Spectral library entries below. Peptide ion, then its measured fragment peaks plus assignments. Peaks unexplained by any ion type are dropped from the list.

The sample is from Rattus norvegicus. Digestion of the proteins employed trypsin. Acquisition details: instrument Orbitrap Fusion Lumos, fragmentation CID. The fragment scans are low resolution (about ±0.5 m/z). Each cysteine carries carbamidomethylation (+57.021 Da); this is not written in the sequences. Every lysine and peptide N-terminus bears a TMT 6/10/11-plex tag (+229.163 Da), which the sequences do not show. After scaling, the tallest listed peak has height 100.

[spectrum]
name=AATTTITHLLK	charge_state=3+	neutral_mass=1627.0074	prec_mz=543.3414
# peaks
370.30;13 <y4^2>
376.29;24 <y1>
420.79;8 <y5^2>
445.35;9 <b7^2 or a3>
489.29;61 <y2>
490.36;7 <y2 isotope>
504.74;22 <b8-H2O^2>
513.83;34 <b8^2>
527.66;100 <y7^2>
537.37;23 <parent-H2O^3>
556.27;5 <b4-H2O>
570.50;33 <b9^2>
602.43;28 <y3>
603.33;3 <y3 isotope>
626.94;8 <b10^2>
657.33;3 <b5-H2O>
675.34;5 <b5>
739.49;7 <y4>
788.48;8 <b6>
871.49;5 <b7-H2O>
889.49;14 <b7>
890.53;3 <b7 isotope>
Match confidence: very strong, 99%

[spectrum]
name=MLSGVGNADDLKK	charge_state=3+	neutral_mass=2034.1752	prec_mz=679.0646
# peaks
333.26;3 <a1>
361.17;5 <b1>
376.32;11 <y1>
423.90;100 <y3^2>
474.27;8 <b2>
481.39;87 <y4^2>
539.01;6 <y5^2>
561.38;9 <b3>
586.38;10 <b10-H2O^2>
618.35;4 <b4>
631.60;4 <y7^2>
659.94;20 <y8^2>
673.30;28 <parent-H2O^3>
689.49;9 <a5>
717.45;8 <b5>
733.52;5 <y2>
738.24;20 <y10^2>
772.47;9 <y11-H2O^2>
781.32;10 <y11^2>
830.77;12 <b12^2>
837.98;18 <y12^2>
846.64;5 <y3>
1074.56;26 <b9>
1075.61;16 <b9 isotope>
1189.60;31 <b10>
1190.58;12 <b10 isotope>
Match confidence: very strong, 99%